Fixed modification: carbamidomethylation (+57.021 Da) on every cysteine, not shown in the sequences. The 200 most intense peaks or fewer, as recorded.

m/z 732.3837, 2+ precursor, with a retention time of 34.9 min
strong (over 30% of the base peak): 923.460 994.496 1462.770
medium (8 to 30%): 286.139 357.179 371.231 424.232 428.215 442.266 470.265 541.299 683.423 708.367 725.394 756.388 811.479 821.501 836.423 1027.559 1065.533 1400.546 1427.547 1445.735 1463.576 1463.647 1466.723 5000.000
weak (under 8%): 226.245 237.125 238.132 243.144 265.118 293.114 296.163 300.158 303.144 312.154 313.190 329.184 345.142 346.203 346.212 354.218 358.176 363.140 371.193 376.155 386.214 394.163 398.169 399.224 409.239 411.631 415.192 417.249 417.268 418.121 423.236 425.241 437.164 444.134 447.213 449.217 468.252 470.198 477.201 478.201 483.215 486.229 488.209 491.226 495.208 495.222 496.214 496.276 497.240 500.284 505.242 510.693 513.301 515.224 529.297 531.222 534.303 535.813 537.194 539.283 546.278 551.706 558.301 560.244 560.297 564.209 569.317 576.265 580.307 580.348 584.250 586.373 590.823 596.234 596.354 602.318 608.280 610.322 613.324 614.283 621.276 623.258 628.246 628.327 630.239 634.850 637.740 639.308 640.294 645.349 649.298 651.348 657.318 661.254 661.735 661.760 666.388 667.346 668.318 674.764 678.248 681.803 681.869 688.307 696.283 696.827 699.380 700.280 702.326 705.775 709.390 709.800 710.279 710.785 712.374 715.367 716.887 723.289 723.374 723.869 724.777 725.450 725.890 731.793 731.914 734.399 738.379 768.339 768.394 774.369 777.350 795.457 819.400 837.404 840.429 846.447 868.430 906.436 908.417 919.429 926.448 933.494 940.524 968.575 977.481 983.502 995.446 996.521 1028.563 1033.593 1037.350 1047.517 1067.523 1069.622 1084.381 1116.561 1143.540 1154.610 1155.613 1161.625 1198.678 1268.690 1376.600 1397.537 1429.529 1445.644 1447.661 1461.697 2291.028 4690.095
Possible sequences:
1. LGDLAASQGAYAGAAK [0.99]
PTMs: none
Formula: C63H102N18O22
Theoretical neutral mass: 1462.7416 Da
Matched intensity: 32%
Cleavages seen: 10 of 15
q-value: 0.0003
Labelled peaks: y4 at 346.212, y5 at 417.249, y6 at 580.307, y7 at 651.348, y8 at 708.367, y9 at 836.423, y10 at 923.460, y11 at 994.496, y12 at 1065.533, b3 at 286.139, b4 at 399.224, b5 at 470.265, b6 at 541.299, b7 at 628.327, b8 at 756.388, b11 at 1047.517, y4-NH3 at 329.184, y9-NH3 at 819.400, y10-NH3 at 906.436, y11-NH3 at 977.481, b7-H2O at 610.322, b8-H2O at 738.379, a4 at 371.231, a5 at 442.266, a6 at 513.301, prec-H2O++ at 723.374, prec-NH3++ at 723.869, DLA internal at 300.158, GDLA internal at 357.179, DLAA internal at 371.193
Another precursor seems to contribute: TYETFPKPLPNR [z=2] - b2 at 265.118, y3 at 386.214, b3 at 394.163, b4 at 495.208, y5 at 596.354, y7 at 821.501, y8 at 968.575, y9 at 1069.622

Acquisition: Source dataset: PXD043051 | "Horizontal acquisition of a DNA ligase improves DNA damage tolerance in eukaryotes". Sampled organism(s): Adineta vaga. Recorded for this sample: material: whole animal soluble protein extract. Protease for the digest: trypsin. The instrument in this experiment was timsTOF Pro.